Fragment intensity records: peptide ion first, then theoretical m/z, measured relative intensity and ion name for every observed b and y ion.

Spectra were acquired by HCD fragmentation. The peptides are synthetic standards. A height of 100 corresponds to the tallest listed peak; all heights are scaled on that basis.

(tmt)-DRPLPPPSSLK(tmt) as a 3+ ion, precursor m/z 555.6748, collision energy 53
251.15  66 = b2(2+)
299.68  36 = b3(2+)
345.20  76 = b1
356.22  29 = b4(2+)
376.28  100 = y1
380.74  7 = y5(2+)
404.75  66 = b5(2+)
429.27  10 = y6(2+)
453.27  36 = b6(2+)
489.36  25 = y2
501.30  27 = b2
501.80  5 = b7(2+)
576.39  32 = y3
598.35  17 = b3
663.42  44 = y4
711.44  10 = b4
760.48  41 = y5
857.53  17 = y6

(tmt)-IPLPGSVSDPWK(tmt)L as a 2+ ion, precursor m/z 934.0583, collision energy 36
343.25  100 = b1
440.31  11 = b2
489.36  16 = y2
553.39  22 = b3
657.87  10 = y10(2+)
675.44  4 = y3
762.93  1 = y12(2+)
772.49  98 = y4
794.50  2 = b6
868.51  2 = b12(2+)
887.52  4 = y5
974.55  7 = y6
1073.62  2 = y7
1095.62  11 = b9
1160.65  1 = y8
1217.67  2 = y9
1314.73  14 = y10
1524.86  11 = y12

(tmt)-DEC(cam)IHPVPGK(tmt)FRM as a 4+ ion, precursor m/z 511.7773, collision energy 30
322.19  2 = y6(3+)
345.20  3 = b1
387.57  2 = y8(3+)
433.25  6 = y9(3+)
434.26  1 = y5(2+)
442.71  23 = b5(2+)
474.24  5 = b2
482.78  51 = y6(2+)
524.29  2 = y11(3+)
531.29  3 = b10(3+)
532.32  6 = y7(2+)
540.77  5 = b7(2+)
567.30  2 = y12(3+)
580.84  100 = y8(2+)
634.27  17 = b3
649.37  4 = y9(2+)
747.35  23 = b4
884.41  3 = b5
964.56  4 = y6

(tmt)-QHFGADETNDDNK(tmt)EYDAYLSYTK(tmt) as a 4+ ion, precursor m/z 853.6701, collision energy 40
120.08  21 = imm. F
248.15  10 = b2(2+)
321.68  11 = b3(2+)
350.19  42 = b4(2+)
358.23  31 = b1
376.28  56 = y1
385.71  16 = b5(2+)
443.22  76 = b6(2+)
477.32  80 = y2
495.29  60 = b2
507.75  26 = b7(2+)
558.27  10 = b8(2+)
615.29  5 = b9(2+)
640.39  48 = y3
642.36  20 = b3
644.31  4 = b13(3+)
672.80  6 = b10(2+)
699.38  17 = b4
727.42  100 = y4
730.32  5 = b11(2+)
770.41  12 = b5
780.03  6 = b16(3+)
840.50  29 = y5
885.44  29 = b6
965.97  3 = b13(2+)
1003.57  8 = y6
1014.48  11 = b7
1030.49  7 = b14(2+)
1115.53  5 = b8
1169.53  25 = b16(2+)
1205.05  6 = b17(2+)
1344.60  5 = b10

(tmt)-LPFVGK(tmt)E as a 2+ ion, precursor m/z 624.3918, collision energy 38
343.25  100 = b1
440.31  3 = b2
453.27  7 = y6(2+)
505.32  5 = y2
550.87  4 = b6(2+)
562.34  28 = y3
587.38  7 = b3
661.41  17 = y4
686.44  5 = b4
743.47  1 = b5
808.48  8 = y5
905.53  80 = y6

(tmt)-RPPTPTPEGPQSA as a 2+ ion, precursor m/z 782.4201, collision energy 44
177.09  15 = y2
305.15  5 = y3
386.27  100 = b1
402.20  22 = y4
440.27  22 = b6(2+)
459.22  10 = y5
483.32  3 = b2
488.79  8 = b7(2+)
553.31  50 = b8(2+)
580.38  1 = b3
581.82  33 = b9(2+)
630.35  10 = b10(2+)
681.42  13 = b4
685.32  17 = y7
694.38  10 = b11(2+)
879.52  18 = b6
883.42  3 = y9
976.58  2 = b7
1105.62  21 = b8
1162.64  17 = b9
1178.57  5 = y12

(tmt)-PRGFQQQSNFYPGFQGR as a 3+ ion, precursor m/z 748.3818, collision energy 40
175.12  24 = y1
232.14  8 = y2
242.17  3 = b2(2+)
270.68  2 = b3(2+)
331.17  11 = y6(2+)
344.21  3 = b4(2+)
360.20  7 = y3
408.24  12 = b5(2+)
472.27  21 = b6(2+)
483.32  3 = b2
507.27  7 = y4
536.30  30 = b7(2+)
540.35  1 = b3
564.29  25 = y5
579.81  18 = b8(2+)
636.84  48 = b9(2+)
661.34  100 = y6
687.41  12 = b4
710.37  8 = b10(2+)
791.90  2 = b11(2+)
815.47  14 = b5
824.40  24 = y7
943.53  13 = b6
971.47  17 = y8
1035.01  3 = b16(2+)
1071.59  4 = b7
1085.52  11 = y9
1158.62  4 = b8
1172.55  14 = y10
1272.66  7 = b9
1300.61  4 = y11
1419.73  1 = b10
1428.67  2 = y12

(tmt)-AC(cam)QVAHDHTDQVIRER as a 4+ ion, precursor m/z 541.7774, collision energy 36
175.12  28 = y1
287.18  3 = y4(2+)
301.21  8 = b1
304.16  5 = y2
336.71  3 = y5(2+)
385.21  3 = y9(3+)
400.74  54 = y6(2+)
423.55  3 = y10(3+)
448.73  5 = b6(2+)
455.55  3 = b10(3+)
458.25  4 = y7(2+)
460.26  4 = y3
461.24  27 = b2
469.24  32 = y11(3+)
492.91  9 = y12(3+)
506.25  20 = b7(2+)
508.78  14 = y8(2+)
525.94  3 = y13(3+)
573.35  3 = y4
574.78  5 = b8(2+)
577.31  100 = y9(2+)
589.30  84 = b3
620.98  3 = b14(3+)
621.97  3 = y15(3+)
625.30  3 = b9(2+)
634.82  62 = y10(2+)
682.81  20 = b10(2+)
688.36  45 = b4
703.35  53 = y11(2+)
738.87  43 = y12(2+)
746.84  7 = b11(2+)
759.40  53 = b5
788.40  8 = y13(2+)
800.47  14 = y6
852.43  4 = y14(2+)
896.46  3 = b6
932.45  4 = y15(2+)
1011.49  5 = b7
1016.55  3 = y8
1249.59  1 = b9

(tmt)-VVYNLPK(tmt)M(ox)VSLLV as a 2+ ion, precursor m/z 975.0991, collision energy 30
329.24  63 = b1
428.31  49 = b2
591.37  22 = b3
622.90  9 = y9(2+)
636.91  16 = b7(2+)
705.41  33 = b4
710.43  17 = b8(2+)
759.96  26 = b9(2+)
803.48  49 = b10(2+)
818.50  60 = b5
860.02  90 = b11(2+)
916.56  100 = b12(2+)
1131.70  34 = y8
1244.78  10 = y9
1358.83  8 = y10
1521.89  11 = y11